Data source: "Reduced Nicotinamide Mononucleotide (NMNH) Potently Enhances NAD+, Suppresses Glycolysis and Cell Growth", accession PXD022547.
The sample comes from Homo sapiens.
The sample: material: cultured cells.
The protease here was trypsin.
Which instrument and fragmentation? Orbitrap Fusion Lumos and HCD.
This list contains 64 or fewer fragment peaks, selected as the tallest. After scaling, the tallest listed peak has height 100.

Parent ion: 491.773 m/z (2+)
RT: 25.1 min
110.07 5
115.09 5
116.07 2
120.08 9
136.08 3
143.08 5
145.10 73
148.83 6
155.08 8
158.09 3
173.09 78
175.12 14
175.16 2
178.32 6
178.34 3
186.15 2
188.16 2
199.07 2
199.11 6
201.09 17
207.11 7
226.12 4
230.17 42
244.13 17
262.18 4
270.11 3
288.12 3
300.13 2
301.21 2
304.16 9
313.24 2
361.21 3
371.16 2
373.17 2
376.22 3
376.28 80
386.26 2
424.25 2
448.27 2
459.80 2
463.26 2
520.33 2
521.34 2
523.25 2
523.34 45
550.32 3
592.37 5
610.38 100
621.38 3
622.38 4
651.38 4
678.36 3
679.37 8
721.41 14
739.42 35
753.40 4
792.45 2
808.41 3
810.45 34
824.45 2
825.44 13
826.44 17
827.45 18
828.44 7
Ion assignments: 376.28: y1 +K[+229.1629]; 523.34: y2 +F; 610.38: y3 +S; 739.42: y4 +E; 810.45: y5 +A; 173.09: b2 +TA; 244.13: b3 +A; 373.17: b4 +E; 592.37: y3-H2O; 721.41: y4-H2O; 361.21: y4-H2O++; 792.45: y5-H2O; 155.08: b2-H2O; 226.12: b3-H2O; 145.10: a2; 115.09: int AA-CO; 143.08: int AA; 201.09: int AE; 270.11: int AES-H2O; 288.12: int AES; 120.08: imm(F); 230.17: tag ion
Shortlist:
1. TAAESFK[+229.1629]	very high, 98%
Modified residues: a TMT 6/10/11-plex tag on K7; Formula: C41[13C]4H72N9[15N]O14; Calculated monoisotopic mass: 981.5334 Da; Matched intensity: 75%; Backbone bonds with an ion: 5 of 6; Source protein: Protein disulfide-isomerase (P4HB, P07237); Protein positions: 277-283; Species: Homo sapiens; Observed mass: 981.531 Da; Residues the ladder does not order: T1-A2